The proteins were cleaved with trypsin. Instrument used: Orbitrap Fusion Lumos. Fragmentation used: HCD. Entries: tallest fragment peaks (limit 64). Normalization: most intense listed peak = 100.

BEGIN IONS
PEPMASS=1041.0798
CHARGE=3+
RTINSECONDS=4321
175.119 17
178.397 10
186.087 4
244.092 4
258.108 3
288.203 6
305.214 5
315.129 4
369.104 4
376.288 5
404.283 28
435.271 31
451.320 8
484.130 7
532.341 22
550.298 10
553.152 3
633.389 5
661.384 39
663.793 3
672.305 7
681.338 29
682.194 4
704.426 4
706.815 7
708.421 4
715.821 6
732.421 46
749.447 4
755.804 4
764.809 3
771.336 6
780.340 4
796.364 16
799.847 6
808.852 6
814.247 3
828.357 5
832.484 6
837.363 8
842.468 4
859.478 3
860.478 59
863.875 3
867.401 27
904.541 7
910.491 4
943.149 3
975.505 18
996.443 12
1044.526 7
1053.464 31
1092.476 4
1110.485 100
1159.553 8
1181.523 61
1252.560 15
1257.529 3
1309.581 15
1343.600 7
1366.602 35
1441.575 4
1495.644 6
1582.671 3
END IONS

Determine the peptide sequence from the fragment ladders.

Converting the precursor at m/z 1041.0798 (3+) to neutral mass gives 3120.218 Da.

y series, read from the C-terminus, starting from water plus a proton (19.018):
y1 175.119: +156.101 = R
y2 288.203: +113.084 = L/I
y3 435.271: +147.068 = F
y4 550.298: +115.027 = D
y5 681.338: +131.040 = M
y6 796.364: +115.026 = D
y7 867.401: +71.037 = A
y8 996.443: +129.042 = E
y9 1053.464: +57.021 = G
y10 1110.485: +57.021 = G
y11 1181.523: +71.038 = A
y12 1252.560: +71.037 = A
y13 1309.581: +57.021 = G
y14 1366.602: +57.021 = G
y15 1495.644: +129.042 = E
y16 1582.671: +87.027 = S
Spacing between the final y ion and MH+: 1538.55 = residues left unassigned

b ladder, starting at 1.007 for a proton, read from the N-terminus:
b1 404.283: +403.276 = V with the terminal +304.21
b2 532.341: +128.058 = Q
b3 661.384: +129.043 = E
b4 732.421: +71.037 = A
b5 860.478: +128.057 = Q
b6 975.505: +115.027 = D
b(n) 1257.529: +282.024 = residues left unassigned

Between the cleavages of b 1257.529 and y 1582.671, by the precursor mass: 282.03 = residues left unassigned

These singly charged ions give only part of the sequence: [TMTpro]-VQEAQD<282.024><282.03>SEGGAAGGEADMDFLR. Read L as L or I.

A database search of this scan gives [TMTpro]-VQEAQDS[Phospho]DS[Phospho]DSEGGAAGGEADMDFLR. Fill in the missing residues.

Gap 282.024 -> S[Phospho]D (282.025)
Gap 282.03 -> S[Phospho]D (282.025)
Peptide mass: 3120.223 Da (calculated).

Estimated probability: 0.90
Close rivals: [TMTpro]-VQEAQDS[Phospho]DSDS[Phospho]EGGAAGGEADMDFLR (0.10)
Explained peaks (best match): y1 = 175.119 | y2 = 288.203 | y3 = 435.271 | y4 = 550.298 | y5 = 681.338 | y6 = 796.364 | y7 = 867.401 | y8 = 996.443 | y9 = 1053.464 | y10 = 1110.485 | y11 = 1181.523 | y12 = 1252.560 | y13 = 1309.581 | y14 = 1366.602 | y15 = 1495.644 | y16 = 1582.671 | b1 = 404.283 | b2 = 532.341 | b3 = 661.384 | b4 = 732.421 | b5 = 860.478 | b6 = 975.505 | b8 = 1257.529 | y10-H2O = 1092.476 | b5-H2O = 842.468 | b7-H3PO4 = 1044.526 | b8-H3PO4 = 1159.553 | b10-H3PO4 = 1441.575 | a1 = 376.288 | a3 = 633.389 | a4 = 704.426 | a5 = 832.484 | int(GGA) = 186.087 | int(QD) = 244.092 | int(QE) = 258.108 | int(AQD) = 315.129 | whole tag = 305.214